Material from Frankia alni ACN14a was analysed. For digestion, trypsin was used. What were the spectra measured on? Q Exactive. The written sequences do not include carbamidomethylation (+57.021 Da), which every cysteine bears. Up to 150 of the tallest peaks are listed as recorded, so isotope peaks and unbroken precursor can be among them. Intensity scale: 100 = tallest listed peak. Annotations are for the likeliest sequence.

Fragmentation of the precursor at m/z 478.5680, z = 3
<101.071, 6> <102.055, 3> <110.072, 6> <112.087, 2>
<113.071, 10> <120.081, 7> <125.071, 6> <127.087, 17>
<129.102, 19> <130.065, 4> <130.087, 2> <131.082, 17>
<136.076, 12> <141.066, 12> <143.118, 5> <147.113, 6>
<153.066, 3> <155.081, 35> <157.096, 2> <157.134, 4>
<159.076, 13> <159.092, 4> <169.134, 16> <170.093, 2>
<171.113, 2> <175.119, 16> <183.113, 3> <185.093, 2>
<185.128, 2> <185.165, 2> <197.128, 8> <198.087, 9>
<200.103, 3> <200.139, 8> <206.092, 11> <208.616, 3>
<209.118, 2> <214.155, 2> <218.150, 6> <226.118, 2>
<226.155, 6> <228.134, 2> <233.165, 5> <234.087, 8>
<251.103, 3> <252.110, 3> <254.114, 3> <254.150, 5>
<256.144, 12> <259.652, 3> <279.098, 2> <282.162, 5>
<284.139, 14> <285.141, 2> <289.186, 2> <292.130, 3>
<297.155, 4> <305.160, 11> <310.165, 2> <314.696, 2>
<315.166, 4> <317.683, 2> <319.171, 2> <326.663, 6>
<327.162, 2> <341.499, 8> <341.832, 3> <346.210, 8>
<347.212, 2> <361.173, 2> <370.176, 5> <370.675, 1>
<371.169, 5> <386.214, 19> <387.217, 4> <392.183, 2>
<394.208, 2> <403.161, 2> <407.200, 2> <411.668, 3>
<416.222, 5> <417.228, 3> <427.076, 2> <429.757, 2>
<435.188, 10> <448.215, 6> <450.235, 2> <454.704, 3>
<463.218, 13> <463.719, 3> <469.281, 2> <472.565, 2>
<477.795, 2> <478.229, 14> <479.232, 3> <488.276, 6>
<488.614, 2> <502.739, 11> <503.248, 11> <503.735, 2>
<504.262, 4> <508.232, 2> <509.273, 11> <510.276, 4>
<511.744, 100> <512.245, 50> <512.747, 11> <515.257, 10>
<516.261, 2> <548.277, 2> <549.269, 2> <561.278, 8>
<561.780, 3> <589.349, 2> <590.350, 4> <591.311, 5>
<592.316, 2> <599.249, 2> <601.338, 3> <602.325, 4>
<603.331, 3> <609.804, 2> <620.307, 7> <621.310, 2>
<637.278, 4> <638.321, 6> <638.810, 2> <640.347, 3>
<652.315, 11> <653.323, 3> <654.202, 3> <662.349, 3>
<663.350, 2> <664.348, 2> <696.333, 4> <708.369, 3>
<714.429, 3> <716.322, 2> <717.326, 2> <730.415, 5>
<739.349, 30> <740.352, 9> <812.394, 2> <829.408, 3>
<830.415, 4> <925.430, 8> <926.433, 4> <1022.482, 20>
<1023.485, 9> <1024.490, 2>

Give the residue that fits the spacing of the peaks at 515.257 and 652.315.
Observed difference: 137.058. Matching residue: histidine (H). Residue mass: 137.059.

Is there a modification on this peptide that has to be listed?
None to report.

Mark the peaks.
y1 +R	175.119
y3 +PN	386.214
y4 +E	515.257
y5 +H	652.315
y5²⁺	326.663
y6 +S	739.349
y6²⁺	370.176
y7 +W	925.430
y7²⁺	463.218
y8 +P	1022.482
y8²⁺	511.744
y9²⁺ +V	561.278
y10²⁺ +P	609.804
y11²⁺ +G	638.321
b2 +GT	159.076
b6	509.273
y6-H2O²⁺	361.173
y7-NH3²⁺	454.704
y8-H2O²⁺	502.739
b2-H2O	141.066
b3-H2O	198.087
b5-H2O	394.208
a2	131.082
precursor-H2O³⁺	472.565
int. GP-CO	127.087
int. GP	155.081
int. PV-CO	169.134
int. PV	197.128
int. GPV	254.150
int. PW-CO	256.144
int. PW	284.139
int. PWS	371.169
int. PWSH	508.232
immonium E	102.055
immonium H	110.072
immonium R-NH3	112.087
immonium W	159.092
int. PW M+1	285.141
y5²⁺ M+1	327.162
y6²⁺ M+1	370.675
y3 M+1	387.217
y7²⁺ M+1	463.719
b6 M+1	510.276
y8²⁺ M+1	512.245
y8²⁺ M+2	512.747
y4 M+1	516.261
y9²⁺ M+1	561.780
y5 M+1	653.323
y6 M+1	740.352
y7 M+1	926.433
y8 M+1	1023.485
y8 M+2	1024.490

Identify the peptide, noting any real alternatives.
GTGPVPWSHEPNR
Confidence: very strong

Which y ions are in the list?
y1, y3, y4, y5, y6, y7, y8, y9, y10 and y11.